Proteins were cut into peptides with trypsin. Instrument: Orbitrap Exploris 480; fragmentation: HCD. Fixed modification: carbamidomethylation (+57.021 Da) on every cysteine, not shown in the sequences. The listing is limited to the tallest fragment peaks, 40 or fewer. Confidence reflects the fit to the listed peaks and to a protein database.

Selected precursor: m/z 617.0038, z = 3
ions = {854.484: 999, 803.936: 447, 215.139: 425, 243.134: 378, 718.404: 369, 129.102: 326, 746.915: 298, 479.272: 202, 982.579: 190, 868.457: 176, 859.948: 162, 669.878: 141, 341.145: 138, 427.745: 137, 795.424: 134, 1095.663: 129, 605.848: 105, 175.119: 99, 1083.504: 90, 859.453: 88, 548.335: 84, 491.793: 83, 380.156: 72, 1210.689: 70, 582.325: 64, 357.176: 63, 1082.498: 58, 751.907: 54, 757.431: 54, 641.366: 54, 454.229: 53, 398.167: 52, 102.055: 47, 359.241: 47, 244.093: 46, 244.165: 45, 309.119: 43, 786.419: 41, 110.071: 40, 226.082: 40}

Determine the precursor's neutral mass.
1847.990 Da [(m/z − 1.00728) × 3].

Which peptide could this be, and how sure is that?
IENGPGADIKPGNNLALR (confidence 0.99)

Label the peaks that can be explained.
102.06,E immonium
175.12,y1
215.14,a2
226.08,internal EN-H2O
243.13,b2
244.09,internal EN
341.15,internal PGAD
357.18,b3
359.24,y3
398.17,internal ENGP
427.75,y8 2+
454.23,internal PGADI
491.79,y9 2+
548.34,y10 2+
582.33,internal PGADIK
605.85,y11 2+
641.37,y12 2+
669.88,y13 2+
718.40,y14 2+
746.92,y15 2+
757.43,y7
795.42,y16-NH3 2+
803.94,y16 2+
854.48,y8
859.45,y17-H2O 2+
859.95,y17-NH3 2+
868.46,y17 2+
982.58,y9
1095.66,y10
1210.69,y11

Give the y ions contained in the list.
y1, y3, y7, y8, y9, y10, y11, y12, y13, y14, y15, y16 and y17.

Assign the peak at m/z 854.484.
m/z 854.484 is identified as y8, representing the last 8 residues (PGNNLALR), charge 1+.